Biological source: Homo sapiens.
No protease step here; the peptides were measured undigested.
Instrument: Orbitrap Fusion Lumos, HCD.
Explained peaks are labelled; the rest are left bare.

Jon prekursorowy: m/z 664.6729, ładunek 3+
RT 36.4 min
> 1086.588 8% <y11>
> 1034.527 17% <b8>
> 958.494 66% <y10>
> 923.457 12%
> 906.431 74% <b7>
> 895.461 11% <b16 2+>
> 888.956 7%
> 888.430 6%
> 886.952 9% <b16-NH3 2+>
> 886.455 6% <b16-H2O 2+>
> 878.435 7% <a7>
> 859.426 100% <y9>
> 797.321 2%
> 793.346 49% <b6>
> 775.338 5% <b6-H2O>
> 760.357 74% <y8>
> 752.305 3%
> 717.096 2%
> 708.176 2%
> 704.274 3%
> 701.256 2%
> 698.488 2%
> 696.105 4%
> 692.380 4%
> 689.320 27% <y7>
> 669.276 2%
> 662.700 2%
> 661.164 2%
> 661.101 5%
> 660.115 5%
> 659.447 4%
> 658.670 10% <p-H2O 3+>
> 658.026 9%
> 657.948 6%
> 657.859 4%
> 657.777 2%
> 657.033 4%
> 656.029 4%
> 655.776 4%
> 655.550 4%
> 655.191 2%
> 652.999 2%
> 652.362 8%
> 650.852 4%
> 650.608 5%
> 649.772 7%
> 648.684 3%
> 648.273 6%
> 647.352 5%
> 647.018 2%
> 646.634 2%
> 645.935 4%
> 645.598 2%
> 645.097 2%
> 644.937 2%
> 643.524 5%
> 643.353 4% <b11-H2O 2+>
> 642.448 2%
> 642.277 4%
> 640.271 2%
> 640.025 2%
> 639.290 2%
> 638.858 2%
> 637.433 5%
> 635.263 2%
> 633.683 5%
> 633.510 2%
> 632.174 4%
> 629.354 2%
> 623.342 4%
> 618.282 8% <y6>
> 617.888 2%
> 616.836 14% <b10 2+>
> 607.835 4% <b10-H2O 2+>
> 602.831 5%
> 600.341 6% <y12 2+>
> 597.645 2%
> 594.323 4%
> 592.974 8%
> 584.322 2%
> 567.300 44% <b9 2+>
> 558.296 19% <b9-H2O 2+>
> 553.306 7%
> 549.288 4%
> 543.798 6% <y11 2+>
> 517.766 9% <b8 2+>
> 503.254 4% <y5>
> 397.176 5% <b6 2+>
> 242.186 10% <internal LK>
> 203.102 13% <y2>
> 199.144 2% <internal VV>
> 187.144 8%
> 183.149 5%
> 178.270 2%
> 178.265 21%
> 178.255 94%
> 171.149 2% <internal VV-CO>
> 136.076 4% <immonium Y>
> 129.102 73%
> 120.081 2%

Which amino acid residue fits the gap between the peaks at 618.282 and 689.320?
Observed 71.038, residue mass 71.037, matched to alanine (A).

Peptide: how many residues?
Length: 18 residues.

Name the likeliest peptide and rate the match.
QRESYELKVVAADRGSPS
Estimated confidence: 0.90